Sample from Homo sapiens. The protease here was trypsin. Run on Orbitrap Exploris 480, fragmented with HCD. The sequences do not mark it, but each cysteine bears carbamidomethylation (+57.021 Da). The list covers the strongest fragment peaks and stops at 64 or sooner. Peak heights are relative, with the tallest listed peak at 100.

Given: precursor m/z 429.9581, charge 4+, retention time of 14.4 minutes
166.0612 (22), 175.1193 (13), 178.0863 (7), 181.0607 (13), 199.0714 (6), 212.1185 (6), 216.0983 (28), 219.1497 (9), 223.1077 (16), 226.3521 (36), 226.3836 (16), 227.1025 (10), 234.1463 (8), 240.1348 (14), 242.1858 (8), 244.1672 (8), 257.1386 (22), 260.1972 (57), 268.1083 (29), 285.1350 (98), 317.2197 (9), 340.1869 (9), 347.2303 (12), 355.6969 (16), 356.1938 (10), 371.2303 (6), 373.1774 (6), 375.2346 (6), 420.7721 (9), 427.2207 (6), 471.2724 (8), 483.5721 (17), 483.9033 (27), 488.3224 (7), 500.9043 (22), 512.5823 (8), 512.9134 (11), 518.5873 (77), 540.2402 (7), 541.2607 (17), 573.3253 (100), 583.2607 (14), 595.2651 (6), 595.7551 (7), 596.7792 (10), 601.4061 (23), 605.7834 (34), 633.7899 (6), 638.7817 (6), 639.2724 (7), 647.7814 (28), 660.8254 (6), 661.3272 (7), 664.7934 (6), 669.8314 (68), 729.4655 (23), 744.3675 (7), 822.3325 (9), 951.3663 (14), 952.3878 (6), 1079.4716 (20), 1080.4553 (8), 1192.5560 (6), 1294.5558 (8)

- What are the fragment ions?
  260.1972 y2; 541.2607 y8 2+; 605.7834 y9 2+; 669.8314 y10 2+; 518.5873 y12 3+; 664.7934 b10 2+; 242.1858 y2-H2O; 371.2303 y3-H2O; 1192.5560 y9-H2O; 596.7792 y9-H2O 2+; 660.8254 y10-H2O 2+; 223.1077 a2; 661.3272 y10-H2O 2+ M+1

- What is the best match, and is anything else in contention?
  YSQKEDRYEEEIK, secure
Further peaks fit a co-eluting peptide: KQLITVR, 2+, precursor 429.28. Ions: 175.1193 y1; 375.2346 y3; 488.3224 y4; 601.4061 y5; 729.4655 y6